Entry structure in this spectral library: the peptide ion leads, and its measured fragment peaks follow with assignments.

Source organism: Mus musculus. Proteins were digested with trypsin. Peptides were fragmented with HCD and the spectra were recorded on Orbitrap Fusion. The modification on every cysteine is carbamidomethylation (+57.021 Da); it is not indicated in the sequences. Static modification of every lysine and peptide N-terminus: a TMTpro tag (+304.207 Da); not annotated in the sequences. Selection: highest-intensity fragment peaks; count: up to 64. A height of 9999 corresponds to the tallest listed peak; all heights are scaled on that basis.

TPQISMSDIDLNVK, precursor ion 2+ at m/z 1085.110
-----
> 1694.282 : 842
> 1425.765 : 1566 "y10+"
> 1392.698 : 1003 "b10+"
> 1164.600 : 995 "b8+"
> 1076.601 : 1284 "p-NH3++"
> 1005.631 : 1949 "y6+"
> 998.562 : 1249
> 962.541 : 800 "b6+"
> 892.547 : 1102 "y5+"
> 831.492 : 658 "b5+"
> 777.515 : 1424 "y4+"
> 759.335 : 1324
> 744.460 : 2296 "b4+"
> 737.523 : 705
> 732.497 : 5107
> 666.230 : 773
> 664.433 : 2946 "y3+"
> 631.377 : 2455 "b3+"
> 603.383 : 784 "a3+"
> 550.392 : 1568 "y2+"
> 522.362 : 1177
> 477.013 : 804
> 476.973 : 983
> 451.322 : 4416 "y1+"
> 406.264 : 8866 "b1+"
> 388.291 : 756
> 378.269 : 2492 "a1+"
> 362.237 : 1940
> 352.037 : 699
> 339.203 : 864 "int. PQI"
> 305.216 : 1991 "tag ion"
> 261.175 : 655
> 256.168 : 814
> 246.684 : 767
> 246.624 : 690
> 241.145 : 569
> 233.180 : 1265
> 230.171 : 1221
> 226.119 : 2135 "int. PQ"
> 217.789 : 669
> 195.502 : 600
> 173.500 : 9999
> 160.982 : 598
> 157.098 : 681
> 143.979 : 514
> 137.965 : 473
> 124.029 : 469
> 122.385 : 424
> 120.606 : 398
> 118.204 : 369
> 114.366 : 486
> 104.533 : 330
> 101.071 : 527 "imm. Q"
-----
Estimated probability: 99%

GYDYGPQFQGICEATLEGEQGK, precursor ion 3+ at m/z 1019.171
-----
> 1881.433 : 704
> 1582.427 : 877
> 1530.748 : 1369 "b11+"
> 1417.690 : 1106
> 1360.653 : 1199 "b9+"
> 1332.650 : 936 "a9+"
> 1269.026 : 712
> 1232.589 : 1628 "b8+"
> 1165.643 : 1035 "y8+"
> 1085.523 : 3640 "b7+"
> 1064.595 : 1241 "y7+"
> 1057.526 : 772 "a7+"
> 969.874 : 751
> 951.509 : 3635 "y6+"
> 933.494 : 995 "y6-H2O+"
> 917.030 : 993
> 872.449 : 1586
> 860.413 : 4758 "b5+"
> 822.467 : 5244 "y5+"
> 803.392 : 3803 "b4+"
> 765.449 : 1058 "y4+"
> 709.342 : 2915
> 640.328 : 3469 "b3+"
> 636.402 : 2524 "y3+"
> 616.802 : 1771
> 543.266 : 1351
> 508.343 : 3327 "y2+"
> 489.095 : 614
> 487.748 : 831
> 476.860 : 961
> 476.784 : 1195
> 476.737 : 923
> 451.322 : 2224 "y1+"
> 444.156 : 749
> 430.709 : 940
> 367.616 : 643
> 361.119 : 806 "int. CEA"
> 305.215 : 1130 "tag ion"
> 290.081 : 724 "int. CE"
> 255.325 : 676
> 228.331 : 584
> 226.119 : 1385 "int. PQ"
> 173.502 : 9999
> 173.493 : 2479
> 169.938 : 520
> 161.354 : 503
> 156.078 : 572
> 152.731 : 498
> 141.689 : 454
> 136.760 : 436
> 120.081 : 583 "imm. F"
> 117.271 : 448
> 115.086 : 573
> 101.752 : 348
-----
Estimated probability: 99%